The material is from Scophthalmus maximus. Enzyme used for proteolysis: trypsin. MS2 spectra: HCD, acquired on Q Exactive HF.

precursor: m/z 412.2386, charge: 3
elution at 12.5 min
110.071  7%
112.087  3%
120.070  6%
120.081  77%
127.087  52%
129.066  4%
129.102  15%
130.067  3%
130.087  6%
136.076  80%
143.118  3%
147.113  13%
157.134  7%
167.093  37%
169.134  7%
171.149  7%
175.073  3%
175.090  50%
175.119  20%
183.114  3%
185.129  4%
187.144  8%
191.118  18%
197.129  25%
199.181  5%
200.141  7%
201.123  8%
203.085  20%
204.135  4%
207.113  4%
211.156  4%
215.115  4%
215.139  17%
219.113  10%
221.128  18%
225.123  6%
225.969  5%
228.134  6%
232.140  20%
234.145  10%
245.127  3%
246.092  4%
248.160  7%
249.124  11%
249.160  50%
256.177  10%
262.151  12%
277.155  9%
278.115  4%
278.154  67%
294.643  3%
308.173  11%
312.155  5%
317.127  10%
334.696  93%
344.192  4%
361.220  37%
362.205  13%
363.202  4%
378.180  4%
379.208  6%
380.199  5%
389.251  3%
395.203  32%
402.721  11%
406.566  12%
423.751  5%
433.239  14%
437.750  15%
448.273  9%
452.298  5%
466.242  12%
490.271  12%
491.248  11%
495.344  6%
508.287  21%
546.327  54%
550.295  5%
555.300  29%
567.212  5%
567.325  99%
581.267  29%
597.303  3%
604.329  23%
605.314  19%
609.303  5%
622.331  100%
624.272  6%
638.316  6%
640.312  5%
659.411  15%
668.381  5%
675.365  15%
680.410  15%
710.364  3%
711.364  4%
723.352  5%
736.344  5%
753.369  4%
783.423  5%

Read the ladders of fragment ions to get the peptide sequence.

Precursor m/z 412.2386 at 3+ works out to 1233.694 Da neutral mass.

y series, read from the C-terminus, beginning at water plus a proton (19.018):
y1 175.119: +156.101 = R
y2 262.151: +87.032 = S
y3 361.220: +99.069 = V
y4 555.300: +194.080 = H(+57.02)
y5 668.381: +113.081 = L/I
What is left from the last y ion to MH+: 566.32 = residues left unassigned

b-ion series, N-terminus onward, starting at 1.007 (a proton):
b2 256.177: +255.170 = tentatively R + V, order unknown
b4 452.298: +196.121 = tentatively P + V, order unknown
b5 567.325: +115.027 = D
b6 680.410: +113.085 = L/I

Combined: [255.170 Da][196.121 Da]DLH[+57.0215]VSR. These steps give only the mass of each gap. Leu and Ile weigh the same, so both are written L.

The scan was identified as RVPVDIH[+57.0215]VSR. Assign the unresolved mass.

255.170: RV, 255.170 by calculation
196.121: PV, 196.121 by calculation
Total: 1233.694 Da calculated, 1233.694 Da from the precursor.

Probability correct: 0.90
Annotated peaks:
567.325	b5
334.696	y5 2+
120.081	b2-NH3 2+
278.154	y4 2+
361.220	y3
555.300	y4
175.119	y1
680.410	b6
437.750	b7 2+
490.271	y8 2+
262.151	y2
406.566	p-NH3 3+
256.177	b2
110.071	H immonium
668.381	y5
312.155	PVD internal
452.298	b4
550.295	b5-NH3
344.192	y3-NH3
112.087	R-NH3 immonium
245.127	y2-NH3